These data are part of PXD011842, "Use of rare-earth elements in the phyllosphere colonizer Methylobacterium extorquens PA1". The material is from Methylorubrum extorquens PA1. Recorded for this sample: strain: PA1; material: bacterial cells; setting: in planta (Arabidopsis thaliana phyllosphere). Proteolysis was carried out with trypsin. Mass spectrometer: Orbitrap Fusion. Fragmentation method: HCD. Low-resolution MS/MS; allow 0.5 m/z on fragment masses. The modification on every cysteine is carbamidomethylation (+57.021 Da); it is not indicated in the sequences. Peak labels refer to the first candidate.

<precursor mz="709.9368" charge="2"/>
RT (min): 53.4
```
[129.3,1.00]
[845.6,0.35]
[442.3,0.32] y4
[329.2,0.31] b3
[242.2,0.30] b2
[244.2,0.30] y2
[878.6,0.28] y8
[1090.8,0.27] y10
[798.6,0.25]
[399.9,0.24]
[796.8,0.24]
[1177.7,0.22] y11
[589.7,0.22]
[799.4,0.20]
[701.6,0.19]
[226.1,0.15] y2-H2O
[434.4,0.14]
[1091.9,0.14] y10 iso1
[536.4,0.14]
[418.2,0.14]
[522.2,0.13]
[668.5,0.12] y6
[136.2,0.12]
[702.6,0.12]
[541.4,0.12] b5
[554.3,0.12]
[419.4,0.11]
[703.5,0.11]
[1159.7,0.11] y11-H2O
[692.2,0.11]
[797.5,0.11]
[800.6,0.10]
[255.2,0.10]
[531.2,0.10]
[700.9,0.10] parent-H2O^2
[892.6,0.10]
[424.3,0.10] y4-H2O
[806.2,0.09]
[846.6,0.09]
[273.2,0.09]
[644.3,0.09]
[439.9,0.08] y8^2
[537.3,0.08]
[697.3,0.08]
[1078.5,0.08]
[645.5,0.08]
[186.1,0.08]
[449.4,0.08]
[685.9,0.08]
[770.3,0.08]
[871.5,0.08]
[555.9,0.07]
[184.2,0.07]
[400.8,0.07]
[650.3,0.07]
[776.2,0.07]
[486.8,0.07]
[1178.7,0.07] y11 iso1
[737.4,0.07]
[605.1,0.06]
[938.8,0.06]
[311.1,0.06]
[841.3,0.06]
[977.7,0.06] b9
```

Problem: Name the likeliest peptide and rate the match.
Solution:
1. LKSPDPILIPTPK - high

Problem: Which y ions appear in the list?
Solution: y2, y4, y6, y8, y10 and y11.

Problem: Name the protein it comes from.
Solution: Photosynthetic reaction center subunit H (BK022_27575, A0A1S1NNI6), residues 50 to 62 (shared; other genes: 1).

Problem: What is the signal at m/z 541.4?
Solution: m/z 541.4 corresponds to b5, i.e. the first 5 residues (LKSPD), charge 1+.